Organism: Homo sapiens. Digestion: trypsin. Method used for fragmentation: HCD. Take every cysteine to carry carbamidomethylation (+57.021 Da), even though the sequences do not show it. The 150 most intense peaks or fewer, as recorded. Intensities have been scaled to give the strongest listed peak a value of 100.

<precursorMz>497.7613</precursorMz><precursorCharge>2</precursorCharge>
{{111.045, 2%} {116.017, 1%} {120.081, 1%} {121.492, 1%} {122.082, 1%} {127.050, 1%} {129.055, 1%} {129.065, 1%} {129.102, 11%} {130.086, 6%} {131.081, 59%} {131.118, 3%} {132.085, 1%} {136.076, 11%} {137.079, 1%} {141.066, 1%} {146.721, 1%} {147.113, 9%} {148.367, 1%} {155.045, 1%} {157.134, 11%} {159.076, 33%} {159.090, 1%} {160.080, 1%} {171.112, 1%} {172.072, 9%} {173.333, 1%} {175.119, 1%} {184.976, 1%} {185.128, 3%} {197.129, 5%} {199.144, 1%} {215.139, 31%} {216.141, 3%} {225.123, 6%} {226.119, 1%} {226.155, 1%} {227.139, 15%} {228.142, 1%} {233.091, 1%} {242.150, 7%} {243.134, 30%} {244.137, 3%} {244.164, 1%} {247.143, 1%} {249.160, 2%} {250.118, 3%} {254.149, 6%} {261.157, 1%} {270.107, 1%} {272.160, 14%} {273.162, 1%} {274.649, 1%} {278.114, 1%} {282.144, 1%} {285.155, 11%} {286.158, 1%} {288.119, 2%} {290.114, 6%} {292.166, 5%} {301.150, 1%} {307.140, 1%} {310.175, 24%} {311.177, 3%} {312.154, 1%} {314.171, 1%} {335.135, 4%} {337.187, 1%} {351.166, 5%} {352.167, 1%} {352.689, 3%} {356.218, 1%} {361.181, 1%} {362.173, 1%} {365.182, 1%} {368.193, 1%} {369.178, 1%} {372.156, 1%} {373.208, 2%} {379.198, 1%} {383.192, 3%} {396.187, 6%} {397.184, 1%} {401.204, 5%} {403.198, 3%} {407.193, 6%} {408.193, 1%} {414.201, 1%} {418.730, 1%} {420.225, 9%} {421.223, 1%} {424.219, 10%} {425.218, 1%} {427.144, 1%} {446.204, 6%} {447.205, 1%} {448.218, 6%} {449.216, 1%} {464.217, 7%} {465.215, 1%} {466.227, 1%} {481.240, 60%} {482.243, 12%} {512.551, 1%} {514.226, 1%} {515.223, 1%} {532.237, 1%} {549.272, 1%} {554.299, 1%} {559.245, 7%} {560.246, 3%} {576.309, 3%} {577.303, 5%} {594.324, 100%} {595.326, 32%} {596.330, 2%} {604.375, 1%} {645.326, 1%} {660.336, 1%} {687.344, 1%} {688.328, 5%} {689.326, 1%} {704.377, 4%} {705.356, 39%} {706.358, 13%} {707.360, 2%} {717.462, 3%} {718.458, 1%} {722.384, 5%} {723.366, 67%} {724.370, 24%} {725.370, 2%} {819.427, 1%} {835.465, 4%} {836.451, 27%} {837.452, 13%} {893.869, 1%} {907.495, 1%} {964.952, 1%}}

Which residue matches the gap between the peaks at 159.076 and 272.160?
Difference 113.084, in line with leucine or isoleucine (L/I) (residue mass 113.084).

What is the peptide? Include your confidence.
SAIQ[+0.9840]LGNYK
Probability correct: 99%
Alternative assignments: none found

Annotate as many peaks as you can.
147.113 y1 +K | 310.175 y2 +Y | 424.219 y3 +N | 481.240 y4 +G | 594.324 y5 +L | 723.366 y6 +Q[+0.9840] | 836.451 y7 +I | 418.730 y7^2+ | 907.495 y8 +A | 159.076 b2 +SA | 272.160 b3 +I | 401.204 b4 +Q[+0.9840] | 129.102 y1-H2O | 130.086 y1-NH3 | 292.166 y2-H2O | 407.193 y3-NH3 | 464.217 y4-NH3 | 577.303 y5-NH3 | 819.427 y7-NH3 | 141.066 b2-H2O | 254.149 b3-H2O | 383.192 b4-H2O | 131.081 a2 | 244.164 a3 | 373.208 a4 | 157.134 int. AI-CO | 171.112 int. LG | 172.072 int. GN | 185.128 int. AI | 215.139 int. IQ[+0.9840]-CO | 243.134 int. IQ[+0.9840] | 250.118 int. NY-CO | 278.114 int. NY | 285.155 int. LGN | 314.171 int. AIQ[+0.9840] | 335.135 int. GNY | 356.218 int. IQ[+0.9840]L | 414.201 int. Q[+0.9840]LGN | 448.218 int. LGNY | 136.076 imm Y | 132.085 a2 isotope | 137.079 imm Y isotope | 160.080 b2 isotope | 216.141 int. IQ[+0.9840]-CO isotope | 244.137 int. IQ[+0.9840] isotope | 273.162 b3 isotope | 286.158 int. LGN isotope | 311.177 y2 isotope | 408.193 y3-NH3 isotope | 482.243 y4 isotope | 595.326 y5 isotope | 596.330 y5 2nd isotope | 724.370 y6 isotope | 725.370 y6 2nd isotope | 837.452 y7 isotope

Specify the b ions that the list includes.
b2, b3 and b4.